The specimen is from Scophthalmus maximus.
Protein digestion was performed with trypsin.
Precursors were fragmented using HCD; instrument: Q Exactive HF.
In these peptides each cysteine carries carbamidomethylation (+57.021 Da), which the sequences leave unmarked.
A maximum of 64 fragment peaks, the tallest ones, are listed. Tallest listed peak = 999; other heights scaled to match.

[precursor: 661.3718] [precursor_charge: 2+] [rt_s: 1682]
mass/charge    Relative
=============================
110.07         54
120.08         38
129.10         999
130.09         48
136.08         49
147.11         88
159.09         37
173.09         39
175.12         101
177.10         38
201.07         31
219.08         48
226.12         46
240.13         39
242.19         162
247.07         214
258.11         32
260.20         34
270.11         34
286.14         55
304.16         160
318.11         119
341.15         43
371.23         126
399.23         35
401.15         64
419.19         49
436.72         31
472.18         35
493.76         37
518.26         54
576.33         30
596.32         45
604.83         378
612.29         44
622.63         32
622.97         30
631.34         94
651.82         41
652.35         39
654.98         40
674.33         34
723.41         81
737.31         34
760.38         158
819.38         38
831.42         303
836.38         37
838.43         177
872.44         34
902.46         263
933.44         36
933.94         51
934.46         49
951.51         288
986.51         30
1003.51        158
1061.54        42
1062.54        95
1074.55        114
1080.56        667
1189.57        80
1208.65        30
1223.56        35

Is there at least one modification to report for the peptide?
No.

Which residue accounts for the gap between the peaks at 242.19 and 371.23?
Subtraction gives 129.04, which matches the residue mass of glutamate (E) (129.04).

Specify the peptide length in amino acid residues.
11 amino acid residues.

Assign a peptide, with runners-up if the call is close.
IKEIDFNTTIK
Assignment confidence: high

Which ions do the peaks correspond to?
  120.08 Imm-F
  129.10 y1-H2O
  130.09 y1-NH3
  147.11 y1
  242.19 b2
  260.20 y2
  371.23 b3
  576.33 y5
  596.32 y10-NH3^2+
  604.83 y10^2+
  723.41 y6
  838.43 y7
  951.51 y8
  1062.54 b9
  1080.56 y9
  1208.65 y10
Apparently also in the isolation window: MDATAAELVDER (2+), giving y1 175.12, b2 247.07, y2 304.16, b3 318.11, y4 518.26, y5 631.34, y6 760.38, y7 831.42, y8 902.46, y9 1003.51, y10 1074.55, y11 1189.57